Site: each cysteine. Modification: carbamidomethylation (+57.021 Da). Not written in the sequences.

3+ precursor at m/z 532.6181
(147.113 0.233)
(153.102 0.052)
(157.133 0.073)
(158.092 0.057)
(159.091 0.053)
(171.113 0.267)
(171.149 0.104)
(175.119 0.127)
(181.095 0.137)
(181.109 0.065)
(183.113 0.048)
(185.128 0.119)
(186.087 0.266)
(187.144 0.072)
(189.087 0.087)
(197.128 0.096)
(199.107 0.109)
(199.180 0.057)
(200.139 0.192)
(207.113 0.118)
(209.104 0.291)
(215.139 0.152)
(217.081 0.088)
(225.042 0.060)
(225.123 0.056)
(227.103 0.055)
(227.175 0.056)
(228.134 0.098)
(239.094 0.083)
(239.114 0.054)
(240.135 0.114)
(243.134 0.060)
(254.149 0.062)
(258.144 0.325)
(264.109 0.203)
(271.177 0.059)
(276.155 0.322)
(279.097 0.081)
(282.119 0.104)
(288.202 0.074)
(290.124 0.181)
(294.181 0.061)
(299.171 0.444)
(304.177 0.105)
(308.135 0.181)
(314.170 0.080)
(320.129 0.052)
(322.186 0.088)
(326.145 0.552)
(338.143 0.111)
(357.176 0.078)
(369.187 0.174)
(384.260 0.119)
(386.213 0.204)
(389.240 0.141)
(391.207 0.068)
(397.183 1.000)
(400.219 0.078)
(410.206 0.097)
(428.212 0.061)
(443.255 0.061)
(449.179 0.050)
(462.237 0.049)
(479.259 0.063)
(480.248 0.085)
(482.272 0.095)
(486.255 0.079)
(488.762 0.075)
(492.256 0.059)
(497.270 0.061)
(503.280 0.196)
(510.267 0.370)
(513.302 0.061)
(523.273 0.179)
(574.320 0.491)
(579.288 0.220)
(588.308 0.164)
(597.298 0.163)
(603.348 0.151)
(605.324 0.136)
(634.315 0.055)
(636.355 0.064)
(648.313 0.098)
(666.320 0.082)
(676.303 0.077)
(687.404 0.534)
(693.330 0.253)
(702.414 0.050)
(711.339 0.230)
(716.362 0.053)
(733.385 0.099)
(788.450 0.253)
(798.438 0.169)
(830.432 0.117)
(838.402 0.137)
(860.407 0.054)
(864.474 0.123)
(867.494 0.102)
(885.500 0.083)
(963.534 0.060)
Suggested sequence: STHAISNPTLANIEK
Reliability: 99%
Monoisotopic mass: 1594.8315 Da
Matched intensity: 67%
Organism: Madurella mycetomatis
Observed mass: 1594.832 Da
Stretches of unproven order: S1-T2
Peak annotations: 147.113 y1, 157.133 int(AI-CO), 158.092 int(AN-CO), 171.113 int(PT-CO), 181.095 int(PT-H2O), 181.109 int(HA-CO), 185.128 int(AI), 186.087 int(AN), 187.144 int(TL-CO), 189.087 b2, 197.128 int(TL-H2O), 199.107 int(PT), 200.139 int(NI-CO), 209.104 int(HA), 215.139 int(TL), 225.123 int(IE-H2O), 228.134 int(NI), 239.114 int(TH), 243.134 int(IE), 258.144 y2-H2O, 276.155 y2, 299.171 int(LAN), 308.135 b3-H2O, 322.186 int(HAI), 326.145 b3, 357.176 int(NIE), 369.187 a4, 386.213 y7-NH3 2+, 389.240 y3, 397.183 b4, 400.219 int(TLAN), 428.212 int(ANIE), 443.255 y8 2+, 482.272 a5, 486.255 y4-NH3, 492.256 b5-H2O, 497.270 int(PTLAN), 503.280 y4, 510.267 b5, 574.320 y5, 579.288 b6-H2O, 597.298 b6, 687.404 y6, 693.330 b7-H2O, 711.339 b7, 716.362 b14-H2O 2+, 788.450 y7, 867.494 y8-H2O, 885.500 y8

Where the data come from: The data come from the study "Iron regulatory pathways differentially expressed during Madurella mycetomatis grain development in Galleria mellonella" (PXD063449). Sample species: Madurella mycetomatis. Recorded for this sample: strain: MM55; material: mycelia; treatment: iron limitation; time: 7 days; medium: iron-deplete yeast nitrogen base with glucose and glutamine, pH 6.5; extract: SDS lysate, FASP tryptic digest. The proteins underwent trypsin digestion. The peptide ions were fragmented by HCD; the mass spectrometer was Q Exactive.